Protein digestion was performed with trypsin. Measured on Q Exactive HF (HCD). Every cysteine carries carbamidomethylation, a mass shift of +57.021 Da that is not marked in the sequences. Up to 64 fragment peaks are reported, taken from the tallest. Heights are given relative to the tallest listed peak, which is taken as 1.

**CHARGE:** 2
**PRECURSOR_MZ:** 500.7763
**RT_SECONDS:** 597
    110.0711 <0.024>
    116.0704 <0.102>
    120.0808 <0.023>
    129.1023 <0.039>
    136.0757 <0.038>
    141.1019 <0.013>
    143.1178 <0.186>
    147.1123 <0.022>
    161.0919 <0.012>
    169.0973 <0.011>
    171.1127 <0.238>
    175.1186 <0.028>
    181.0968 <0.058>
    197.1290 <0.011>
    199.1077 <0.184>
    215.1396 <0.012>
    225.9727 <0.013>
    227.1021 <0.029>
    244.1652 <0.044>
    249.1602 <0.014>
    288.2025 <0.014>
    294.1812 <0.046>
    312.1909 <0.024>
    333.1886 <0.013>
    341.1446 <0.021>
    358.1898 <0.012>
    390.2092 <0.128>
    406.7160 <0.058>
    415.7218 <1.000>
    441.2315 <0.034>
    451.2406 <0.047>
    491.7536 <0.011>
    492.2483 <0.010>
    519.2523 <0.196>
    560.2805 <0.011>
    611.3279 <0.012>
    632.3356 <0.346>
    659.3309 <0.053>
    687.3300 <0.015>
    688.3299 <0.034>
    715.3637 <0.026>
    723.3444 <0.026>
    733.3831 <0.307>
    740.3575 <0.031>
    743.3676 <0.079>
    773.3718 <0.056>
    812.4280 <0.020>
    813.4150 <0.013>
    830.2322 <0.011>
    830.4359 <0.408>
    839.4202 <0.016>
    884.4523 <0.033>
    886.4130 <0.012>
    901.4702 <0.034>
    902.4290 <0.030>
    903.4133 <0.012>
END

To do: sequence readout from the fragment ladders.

Precursor neutral mass is 999.538 Da (m/z 500.7763, charge state 2+).

y ions read from the C-terminal end; the starting point is water plus a proton (19.018):
y1 175.1186: +156.1008 = R
y3 333.1886: +158.0700 = a gap that could be A + S, or G + T
y4 390.2092: +57.0206 = G
y5 519.2523: +129.0431 = E
y6 632.3356: +113.0833 = L/I
y7 733.3831: +101.0475 = T
y8 830.4359: +97.0528 = P
y9 901.4702: +71.0343 = A
Interval from the last y ion to the full peptide (MH+): 99.08 = V

Combined: VAPTLEG[158.0700 Da]R. These steps give only the mass of each gap. L = Leu or Ile.

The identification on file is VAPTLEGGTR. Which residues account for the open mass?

GT accounts for the 158.0700 gap (calc. 158.069).
The peptide's calculated mass is 999.535 Da.

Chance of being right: 0.99
Annotation: 141.1019 = int AP-CO; 143.1178 = a2; 169.0973 = int AP; 171.1127 = b2; 175.1186 = y1; 181.0968 = int PT-H2O; 197.1290 = int TL-H2O; 199.1077 = int PT; 215.1396 = int TL; 294.1812 = int PTL-H2O; 312.1909 = int PTL; 333.1886 = y3; 358.1898 = y7-H2O++; 390.2092 = y4; 406.7160 = y8-H2O++; 415.7218 = y8++; 441.2315 = int PTLE; 451.2406 = y9++; 519.2523 = y5; 632.3356 = y6; 733.3831 = y7; 812.4280 = y8-H2O; 813.4150 = y8-NH3; 830.4359 = y8; 884.4523 = y9-NH3; 901.4702 = y9